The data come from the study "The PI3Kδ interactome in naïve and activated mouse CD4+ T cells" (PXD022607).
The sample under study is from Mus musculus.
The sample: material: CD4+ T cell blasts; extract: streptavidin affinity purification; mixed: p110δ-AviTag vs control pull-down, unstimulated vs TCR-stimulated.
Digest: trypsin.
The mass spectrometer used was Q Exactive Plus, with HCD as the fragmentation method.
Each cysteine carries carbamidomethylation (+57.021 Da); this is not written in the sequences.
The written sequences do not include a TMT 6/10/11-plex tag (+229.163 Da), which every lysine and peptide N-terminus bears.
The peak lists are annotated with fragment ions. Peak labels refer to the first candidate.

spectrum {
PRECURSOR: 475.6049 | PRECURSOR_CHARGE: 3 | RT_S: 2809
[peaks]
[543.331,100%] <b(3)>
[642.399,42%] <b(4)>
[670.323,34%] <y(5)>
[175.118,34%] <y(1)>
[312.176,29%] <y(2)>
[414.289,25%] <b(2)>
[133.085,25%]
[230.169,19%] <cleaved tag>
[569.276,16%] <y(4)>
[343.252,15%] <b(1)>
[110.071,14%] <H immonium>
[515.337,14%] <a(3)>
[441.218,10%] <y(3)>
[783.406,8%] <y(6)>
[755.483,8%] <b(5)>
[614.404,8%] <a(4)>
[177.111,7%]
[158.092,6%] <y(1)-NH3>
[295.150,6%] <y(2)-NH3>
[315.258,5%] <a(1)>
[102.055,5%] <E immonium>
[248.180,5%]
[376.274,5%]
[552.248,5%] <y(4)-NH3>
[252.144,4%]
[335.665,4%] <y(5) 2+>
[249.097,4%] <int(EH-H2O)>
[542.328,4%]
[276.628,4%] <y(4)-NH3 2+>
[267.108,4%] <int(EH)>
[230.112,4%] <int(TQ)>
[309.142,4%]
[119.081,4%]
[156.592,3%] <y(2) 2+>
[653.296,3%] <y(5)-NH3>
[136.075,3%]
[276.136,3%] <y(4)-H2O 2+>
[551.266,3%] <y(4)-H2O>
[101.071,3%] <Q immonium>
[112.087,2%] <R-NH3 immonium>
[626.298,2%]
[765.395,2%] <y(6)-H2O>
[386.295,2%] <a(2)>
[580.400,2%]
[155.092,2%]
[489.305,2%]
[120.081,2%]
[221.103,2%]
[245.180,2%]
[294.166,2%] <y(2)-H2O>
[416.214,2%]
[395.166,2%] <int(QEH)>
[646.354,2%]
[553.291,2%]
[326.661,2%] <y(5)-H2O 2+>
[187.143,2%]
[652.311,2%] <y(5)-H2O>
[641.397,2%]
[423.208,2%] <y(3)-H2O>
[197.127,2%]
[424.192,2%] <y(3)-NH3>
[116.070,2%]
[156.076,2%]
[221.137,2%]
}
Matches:
* LAEVLTQEHR | 0.99
Modifications: only the fixed ones | Monoisotopic mass: 1423.7986 Da | Precursor mass error: -4.0 ppm | Explained intensity: 84% | Protein match: Nucleolar protein 6 (Nol6, Q8R5K4) | Taxon: Mus musculus | Observed mass: 1423.793 Da